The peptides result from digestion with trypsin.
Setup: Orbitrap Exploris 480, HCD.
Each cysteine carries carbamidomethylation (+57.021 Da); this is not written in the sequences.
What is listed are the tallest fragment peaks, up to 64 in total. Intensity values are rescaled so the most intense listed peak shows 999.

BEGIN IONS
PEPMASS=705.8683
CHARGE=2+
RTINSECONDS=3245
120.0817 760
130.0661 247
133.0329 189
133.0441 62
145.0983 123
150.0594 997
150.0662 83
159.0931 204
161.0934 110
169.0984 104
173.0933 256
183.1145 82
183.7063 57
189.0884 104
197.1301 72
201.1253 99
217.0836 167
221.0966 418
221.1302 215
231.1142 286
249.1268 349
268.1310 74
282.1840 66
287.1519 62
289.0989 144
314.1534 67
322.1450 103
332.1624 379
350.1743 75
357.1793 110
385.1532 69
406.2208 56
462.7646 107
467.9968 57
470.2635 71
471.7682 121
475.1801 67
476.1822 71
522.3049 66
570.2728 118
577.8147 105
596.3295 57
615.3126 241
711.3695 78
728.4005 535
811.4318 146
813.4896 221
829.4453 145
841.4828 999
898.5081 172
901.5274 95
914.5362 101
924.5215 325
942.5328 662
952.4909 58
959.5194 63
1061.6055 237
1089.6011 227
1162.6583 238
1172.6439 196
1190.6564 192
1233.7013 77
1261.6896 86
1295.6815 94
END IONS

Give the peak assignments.
F immonium 120.0817
int(TA-CO) 145.0983
y(1) 150.0594
int(TA) 173.0933
a(2) 201.1253
y(2) 221.0966
int(TF-CO) 221.1302
int(TF-H2O) 231.1142
int(TF) 249.1268
y(3) 322.1450
int(TFT-H2O) 332.1624
int(TFT) 350.1743
b(8)-H2O 2+ 462.7646
b(8) 2+ 471.7682
b(5) 615.3126
b(6)-NH3 711.3695
b(6) 728.4005
a(7) 813.4896
b(7) 841.4828
a(8) 914.5362
b(8)-H2O 924.5215
b(8) 942.5328
a(9) 1061.6055
b(9) 1089.6011
a(10) 1162.6583
b(10)-H2O 1172.6439
b(10) 1190.6564
b(11) 1261.6896

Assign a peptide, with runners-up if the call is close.
LDRTEIITFTAM
Confidence: very high, 99%
Could also be: n/a

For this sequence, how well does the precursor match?
The theoretical value, m/z 705.8685, yields a relative error of -0.3 ppm.

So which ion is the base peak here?
m/z 841.4828 is labelled b(7), which refers to the first 7 residues (LDRTEII), charge 1+.

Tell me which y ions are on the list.
y1, y2 and y3.